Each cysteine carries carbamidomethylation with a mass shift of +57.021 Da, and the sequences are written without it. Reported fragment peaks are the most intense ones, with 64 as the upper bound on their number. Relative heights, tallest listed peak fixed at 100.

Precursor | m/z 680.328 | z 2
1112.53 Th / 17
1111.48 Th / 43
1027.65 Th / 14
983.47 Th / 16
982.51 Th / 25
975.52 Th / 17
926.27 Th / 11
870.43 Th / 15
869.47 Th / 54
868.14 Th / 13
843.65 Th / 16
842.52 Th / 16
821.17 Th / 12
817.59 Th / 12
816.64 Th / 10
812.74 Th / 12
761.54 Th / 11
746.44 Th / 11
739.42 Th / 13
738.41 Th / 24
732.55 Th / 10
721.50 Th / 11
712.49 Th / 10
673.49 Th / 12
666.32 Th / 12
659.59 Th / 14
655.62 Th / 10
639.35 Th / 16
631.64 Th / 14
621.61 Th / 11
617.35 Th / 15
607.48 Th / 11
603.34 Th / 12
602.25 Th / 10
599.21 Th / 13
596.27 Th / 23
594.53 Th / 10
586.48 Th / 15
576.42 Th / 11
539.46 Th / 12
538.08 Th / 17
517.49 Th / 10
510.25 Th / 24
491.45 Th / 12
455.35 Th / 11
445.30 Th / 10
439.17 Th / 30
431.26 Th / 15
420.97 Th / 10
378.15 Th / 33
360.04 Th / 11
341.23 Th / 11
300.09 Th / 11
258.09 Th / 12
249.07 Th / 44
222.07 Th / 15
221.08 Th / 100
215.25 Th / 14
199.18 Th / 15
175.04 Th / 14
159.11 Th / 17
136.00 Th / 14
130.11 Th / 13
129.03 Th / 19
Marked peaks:
- 439.17: y_3 +YEK
- 510.25: y_4 +A
- 639.35: y_5 +E
- 738.41: y_6 +V
- 869.47: y_7 +M
- 982.51: y_8 +I
- 1111.48: y_9 +E
- 249.07: b_2 +TF
- 378.15: b_3 +E
- 721.50: b_6 +IMV
- 258.09: y_2-H2O
- 221.08: a_2
- 136.00: Y immonium
- 739.42: y_6 M+1
- 870.43: y_7 M+1
- 983.47: y_8 M+1
- 1112.53: y_9 M+1
Matches:
1. TFEIMVEAYEK - 99%
Elemental formula: C62H94N12O20S
Calculated mass: 1358.6428 Da
Intensity explained: 45%
Source protein: Pentatricopeptide repeat-containing protein At3g06430, chloroplastic (EMB2750, Q9SQU6)
Taxon: Arabidopsis thaliana
Neutral mass: 1358.641 Da

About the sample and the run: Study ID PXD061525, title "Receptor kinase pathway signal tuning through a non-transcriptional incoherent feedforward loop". Taxon: Arabidopsis thaliana. Conditions of this sample: treatment: CLE45 peptide; material: roots; dose: 20 nM; time: 3 h treatment; extract: anti-GFP immunoprecipitate, gel lane 15-250 kDa. enzyme=trypsin. Acquisition was done on Orbitrap Fusion. Low-resolution MS/MS; allow 0.5 m/z on fragment masses.